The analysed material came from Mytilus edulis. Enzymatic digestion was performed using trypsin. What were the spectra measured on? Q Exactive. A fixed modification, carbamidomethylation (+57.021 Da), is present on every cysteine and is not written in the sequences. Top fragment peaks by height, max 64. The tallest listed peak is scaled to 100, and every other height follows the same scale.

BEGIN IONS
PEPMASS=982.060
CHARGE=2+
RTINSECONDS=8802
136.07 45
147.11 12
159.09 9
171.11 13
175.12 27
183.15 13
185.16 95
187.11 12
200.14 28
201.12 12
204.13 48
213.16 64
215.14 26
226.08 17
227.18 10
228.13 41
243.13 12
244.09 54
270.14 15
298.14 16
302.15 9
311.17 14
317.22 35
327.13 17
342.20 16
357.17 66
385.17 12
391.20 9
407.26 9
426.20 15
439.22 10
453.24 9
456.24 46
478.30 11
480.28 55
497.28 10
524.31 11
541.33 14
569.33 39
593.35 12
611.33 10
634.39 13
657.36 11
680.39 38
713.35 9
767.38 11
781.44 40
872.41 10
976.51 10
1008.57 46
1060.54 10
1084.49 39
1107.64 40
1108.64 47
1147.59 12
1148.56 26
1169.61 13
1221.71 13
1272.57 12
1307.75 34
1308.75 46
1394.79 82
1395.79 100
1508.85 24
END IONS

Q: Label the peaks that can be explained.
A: [(147.11, "y1 +K"), (204.13, "y2 +G"), (317.22, "y3 +L"), (480.28, "y4 +Y"), (680.39, "y6 +SL"), (781.44, "y7 +T"), (1008.57, "y9 +NL"), (1107.64, "y10 +V"), (1307.75, "y12 +SL"), (1394.79, "y13 +S"), (213.16, "b2 +VI"), (342.20, "b3 +E"), (456.24, "b4 +N"), (569.33, "b5 +I"), (187.11, "y2-NH3"), (439.22, "b4-NH3"), (185.16, "a2"), (541.33, "a5"), (171.11, "int LG"), (200.14, "int NI-CO"), (201.12, "int IS"), (215.14, "int LT"), (226.08, "int EN-H2O"), (228.13, "int NI"), (243.13, "int IE"), (244.09, "int EN"), (357.17, "int IEN"), (136.07, "imm(Y)"), (1108.64, "y10 M+1"), (1308.75, "y12 M+1"), (1395.79, "y13 M+1")]

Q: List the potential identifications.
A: VIENISSLVNLTSLYLGK
How sure: 99%

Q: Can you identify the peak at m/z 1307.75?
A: The peak at m/z 1307.75 is y12: the last 12 residues (SLVNLTSLYLGK), charge 1+.

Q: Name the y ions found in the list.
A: y1, y2, y3, y4, y6, y7, y9, y10, y12 and y13.

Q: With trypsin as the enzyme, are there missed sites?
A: None.

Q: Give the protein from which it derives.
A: PPP1R7 (MEDL_3825, A0A8S3Q1M4), residues 97 to 114.